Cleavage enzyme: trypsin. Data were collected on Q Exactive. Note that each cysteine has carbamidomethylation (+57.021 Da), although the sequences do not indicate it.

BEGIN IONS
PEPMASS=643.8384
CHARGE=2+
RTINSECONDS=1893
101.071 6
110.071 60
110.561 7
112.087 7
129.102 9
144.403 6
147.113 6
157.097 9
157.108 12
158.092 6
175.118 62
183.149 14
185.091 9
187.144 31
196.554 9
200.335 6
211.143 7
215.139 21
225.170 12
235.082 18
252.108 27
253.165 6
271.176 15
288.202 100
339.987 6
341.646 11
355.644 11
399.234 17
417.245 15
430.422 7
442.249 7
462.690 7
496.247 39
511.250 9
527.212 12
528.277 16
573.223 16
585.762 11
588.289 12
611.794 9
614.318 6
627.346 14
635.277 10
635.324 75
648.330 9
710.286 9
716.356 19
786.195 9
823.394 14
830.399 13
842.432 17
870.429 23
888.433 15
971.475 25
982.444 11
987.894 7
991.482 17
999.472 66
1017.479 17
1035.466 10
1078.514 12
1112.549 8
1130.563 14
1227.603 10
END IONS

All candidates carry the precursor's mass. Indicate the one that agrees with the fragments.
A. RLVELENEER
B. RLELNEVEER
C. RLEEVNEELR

C (RLEEVNEELR). How many b and y ions does each candidate match? 4 for A, 6 for B and 12 for C.

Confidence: 99%
Peak identities:
- y2, 288.202
- precursor-NH3^2+, 635.324
- b8, 999.472
- y1, 175.118
- a8, 971.475
- b7, 870.429
- a7, 842.432
- b3, 399.234
- y8, 1017.479
- b4, 528.277
- y7, 888.433
- y2-NH3, 271.176
- y3, 417.245
- y9, 1130.563
- b5, 627.346
- y1-H2O, 157.108
- b8-NH3, 982.444
- b4-NH3, 511.250
- b9, 1112.549
- imm(R-NH3), 112.087
- y1-NH3, 158.092
- b2-NH3, 253.165